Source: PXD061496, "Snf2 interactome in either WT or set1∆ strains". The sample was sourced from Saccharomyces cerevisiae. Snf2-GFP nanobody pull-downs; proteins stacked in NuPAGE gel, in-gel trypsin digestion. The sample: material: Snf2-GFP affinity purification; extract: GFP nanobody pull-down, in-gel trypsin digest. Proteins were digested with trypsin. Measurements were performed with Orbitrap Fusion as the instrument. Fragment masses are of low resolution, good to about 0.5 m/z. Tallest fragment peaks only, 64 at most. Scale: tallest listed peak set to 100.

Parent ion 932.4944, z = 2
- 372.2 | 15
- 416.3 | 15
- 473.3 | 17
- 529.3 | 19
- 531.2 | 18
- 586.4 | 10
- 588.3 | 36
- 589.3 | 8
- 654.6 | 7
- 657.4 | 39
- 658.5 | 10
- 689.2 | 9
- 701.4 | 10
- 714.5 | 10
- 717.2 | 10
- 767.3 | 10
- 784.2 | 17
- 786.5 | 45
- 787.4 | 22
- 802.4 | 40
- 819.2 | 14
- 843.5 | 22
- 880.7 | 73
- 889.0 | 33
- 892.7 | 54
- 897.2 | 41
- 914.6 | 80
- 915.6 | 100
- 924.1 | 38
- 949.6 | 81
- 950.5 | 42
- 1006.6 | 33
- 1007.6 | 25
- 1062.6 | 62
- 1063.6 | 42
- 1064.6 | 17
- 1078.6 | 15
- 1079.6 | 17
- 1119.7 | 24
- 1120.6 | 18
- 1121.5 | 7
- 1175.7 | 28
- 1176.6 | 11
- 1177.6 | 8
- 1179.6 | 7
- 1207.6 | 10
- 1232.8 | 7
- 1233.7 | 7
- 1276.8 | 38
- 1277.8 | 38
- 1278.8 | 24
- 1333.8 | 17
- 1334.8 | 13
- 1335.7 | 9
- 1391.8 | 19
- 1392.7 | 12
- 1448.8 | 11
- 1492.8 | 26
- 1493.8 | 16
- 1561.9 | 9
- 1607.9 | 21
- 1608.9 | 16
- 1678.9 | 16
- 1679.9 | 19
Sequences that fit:
* [+57.0215]-KADTDTLLYEQIIQR [75%]
* K[+57.0215]ADTDTLLYEQIIQR [15%]
These differ only in where the modification sits.
Source protein: SWI/SNF chromatin-remodeling complex subunit SNF5 (SNF5, P18480)
Protein's organism: Saccharomyces cerevisiae
Measured neutral mass: 1862.974 Da
Annotation for the first candidate: [(372.2, "b3"), (416.3, "y3"), (473.3, "b4"), (529.3, "y4"), (588.3, "b5"), (589.3, "b5 isotope"), (657.4, "y5"), (658.5, "y5 isotope"), (689.2, "b6"), (786.5, "y6"), (787.4, "y6 isotope"), (802.4, "b7"), (915.6, "b8"), (949.6, "y7"), (950.5, "y7 isotope"), (1062.6, "y8"), (1063.6, "y8 isotope"), (1078.6, "b9"), (1175.7, "y9"), (1176.6, "y9 isotope"), (1179.6, "a10"), (1207.6, "b10"), (1276.8, "y10"), (1277.8, "y10 isotope"), (1391.8, "y11"), (1392.7, "y11 isotope"), (1448.8, "b12"), (1492.8, "y12"), (1493.8, "y12 isotope"), (1561.9, "b13"), (1607.9, "y13"), (1608.9, "y13 isotope"), (1678.9, "y14"), (1679.9, "y14 isotope")]